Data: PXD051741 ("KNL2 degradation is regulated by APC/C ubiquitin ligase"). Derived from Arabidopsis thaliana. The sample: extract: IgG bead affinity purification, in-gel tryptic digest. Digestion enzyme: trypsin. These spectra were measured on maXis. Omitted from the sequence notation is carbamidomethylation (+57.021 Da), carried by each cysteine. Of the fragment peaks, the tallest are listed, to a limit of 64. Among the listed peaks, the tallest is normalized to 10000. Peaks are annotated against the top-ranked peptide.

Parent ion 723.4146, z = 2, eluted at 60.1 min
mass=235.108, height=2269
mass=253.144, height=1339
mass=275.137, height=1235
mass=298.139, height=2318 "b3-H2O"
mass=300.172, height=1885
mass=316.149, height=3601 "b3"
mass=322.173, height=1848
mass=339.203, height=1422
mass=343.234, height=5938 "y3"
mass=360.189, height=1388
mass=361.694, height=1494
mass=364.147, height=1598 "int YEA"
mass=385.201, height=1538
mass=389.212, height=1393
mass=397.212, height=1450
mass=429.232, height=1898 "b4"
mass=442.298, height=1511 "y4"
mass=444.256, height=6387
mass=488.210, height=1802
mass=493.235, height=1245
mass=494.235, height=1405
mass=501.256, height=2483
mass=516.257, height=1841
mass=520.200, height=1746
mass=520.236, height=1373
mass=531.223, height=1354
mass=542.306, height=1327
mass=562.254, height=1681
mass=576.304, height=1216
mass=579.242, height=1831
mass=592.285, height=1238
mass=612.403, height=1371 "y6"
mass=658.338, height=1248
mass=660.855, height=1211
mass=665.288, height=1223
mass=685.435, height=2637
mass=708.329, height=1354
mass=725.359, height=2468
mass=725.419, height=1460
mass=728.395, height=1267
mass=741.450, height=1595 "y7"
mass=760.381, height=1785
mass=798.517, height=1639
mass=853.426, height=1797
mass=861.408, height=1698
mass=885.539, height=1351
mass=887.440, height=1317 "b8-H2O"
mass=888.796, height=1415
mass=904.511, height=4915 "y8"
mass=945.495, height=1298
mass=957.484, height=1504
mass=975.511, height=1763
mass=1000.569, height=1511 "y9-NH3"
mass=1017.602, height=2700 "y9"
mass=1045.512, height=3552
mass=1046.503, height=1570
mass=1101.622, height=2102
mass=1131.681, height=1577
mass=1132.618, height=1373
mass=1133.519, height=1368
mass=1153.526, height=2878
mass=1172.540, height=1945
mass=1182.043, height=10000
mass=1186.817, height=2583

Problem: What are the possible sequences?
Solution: DSILLYEAVVPVK (prob. 0.99)

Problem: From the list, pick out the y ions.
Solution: y3, y4, y6, y7, y8 and y9.